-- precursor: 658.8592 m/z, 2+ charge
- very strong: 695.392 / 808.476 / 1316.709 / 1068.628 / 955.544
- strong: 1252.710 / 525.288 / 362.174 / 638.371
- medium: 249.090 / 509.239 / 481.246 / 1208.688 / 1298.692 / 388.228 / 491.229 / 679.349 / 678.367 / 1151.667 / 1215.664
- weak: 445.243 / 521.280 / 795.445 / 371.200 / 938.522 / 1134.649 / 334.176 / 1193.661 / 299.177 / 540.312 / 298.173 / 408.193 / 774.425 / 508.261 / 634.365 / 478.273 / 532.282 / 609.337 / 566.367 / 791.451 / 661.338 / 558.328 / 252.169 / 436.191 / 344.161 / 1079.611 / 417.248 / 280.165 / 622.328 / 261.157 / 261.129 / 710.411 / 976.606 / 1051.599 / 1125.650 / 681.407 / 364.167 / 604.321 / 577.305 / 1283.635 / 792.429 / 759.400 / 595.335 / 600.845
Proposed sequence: TM[Oxidation]LFLGLHNVR
Certainty: 0.99
Formula: C59H97N17O15S
Matched intensity: 83%
Bonds covered: 8 of 10
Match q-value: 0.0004
Termini: one end was not made by the enzyme
Order not fixed by the main ion series: N9-R11
Fragment annotation:
b2 249.090
int(LF) 261.157
b3-CH4SO 298.173
a3 334.176
b3-H2O 344.161
b3 362.174
y3-NH3 371.200
y3 388.228
int(M[Oxidation]LF) 408.193
b4-CH4SO 445.243
y8++ 478.273
a4 481.246
b4-H2O 491.229
y4-NH3 508.261
b4 509.239
int(M[Oxidation]LFL) 521.280
y4 525.288
b5-CH4SO 558.328
b5 622.328
y5 638.371
b6-H2O 661.338
y6-NH3 678.367
b6 679.349
y6 695.392
b7-H2O 774.425
y7-NH3 791.451
b7 792.429
y7 808.476
y8-NH3 938.522
y8 955.544
y9-NH3 1051.599
y9 1068.628
y10-CH4SO 1151.667
y10 1215.664
precursor 1316.709

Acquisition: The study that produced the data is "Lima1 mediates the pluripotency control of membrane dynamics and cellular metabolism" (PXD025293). Derived from Mus musculus. Recorded for this sample: treatment: proximity-dependent biotinylation of Lima1 interactors; extract: anti-biotin antibody enrichment of biotinylated peptides. The proteins were cleaved with trypsin. Source instrument: timsTOF Pro. The peak lists were processed by MaxQuant, which moves fragments of known charge to their 1+ m/z.